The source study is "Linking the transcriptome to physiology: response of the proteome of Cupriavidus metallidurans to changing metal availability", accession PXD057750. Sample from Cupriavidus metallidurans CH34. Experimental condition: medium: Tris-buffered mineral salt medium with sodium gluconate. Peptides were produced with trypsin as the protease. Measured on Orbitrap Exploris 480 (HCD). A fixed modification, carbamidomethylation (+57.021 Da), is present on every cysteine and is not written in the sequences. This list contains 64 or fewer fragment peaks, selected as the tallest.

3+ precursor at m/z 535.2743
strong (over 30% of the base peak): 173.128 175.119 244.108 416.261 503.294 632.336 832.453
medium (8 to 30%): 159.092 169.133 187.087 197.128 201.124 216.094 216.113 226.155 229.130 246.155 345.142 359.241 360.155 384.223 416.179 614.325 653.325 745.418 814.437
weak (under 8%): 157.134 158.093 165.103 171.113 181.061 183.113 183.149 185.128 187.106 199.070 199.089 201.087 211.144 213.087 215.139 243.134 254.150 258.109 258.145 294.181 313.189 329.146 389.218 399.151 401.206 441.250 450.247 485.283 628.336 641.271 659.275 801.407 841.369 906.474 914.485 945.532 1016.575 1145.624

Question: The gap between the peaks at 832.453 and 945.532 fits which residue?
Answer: The gap comes to 113.079. The residue that fits is leucine or isoleucine (L/I), residue mass 113.084.

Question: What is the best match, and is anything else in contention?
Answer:
* GWSQEALSLESGLAR (prob. 99%)

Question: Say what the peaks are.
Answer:
AL-CO internal: 157.134
y1-NH3: 158.093
Imm-W: 159.092
GL internal: 171.113
LS-CO internal: 173.128
y1: 175.119
LS-H2O internal: 183.113
AL internal: 185.128
EA internal: 201.087
LS internal: 201.124
LE-CO internal: 215.139
a2: 216.113
y2-NH3: 229.130
LE internal: 243.134
b2: 244.108
y2: 246.155
QE internal: 258.109
SGL internal: 258.145
QEA internal: 329.146
SQE internal: 345.142
y3: 359.241
EALS internal: 401.206
SQEA internal: 416.179
y4: 416.261
y5-H2O: 485.283
y5: 503.294
y6-H2O: 614.325
y12-H2O 2+: 628.336
y6: 632.336
b6-H2O: 641.271
b6: 659.275
y7: 745.418
y8-H2O: 814.437
y8: 832.453
y9: 945.532
y10: 1016.575
y11: 1145.624

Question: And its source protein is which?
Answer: HTH cro/C1-type domain-containing protein (Rmet_0965, Q1LPS5), residues 24 to 38.

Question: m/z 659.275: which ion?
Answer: m/z 659.275 is due to b6, that is, the first 6 residues (GWSQEA), charge 1+.

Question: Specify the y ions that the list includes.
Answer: y1, y2, y3, y4, y5, y6, y7, y8, y9, y10 and y11.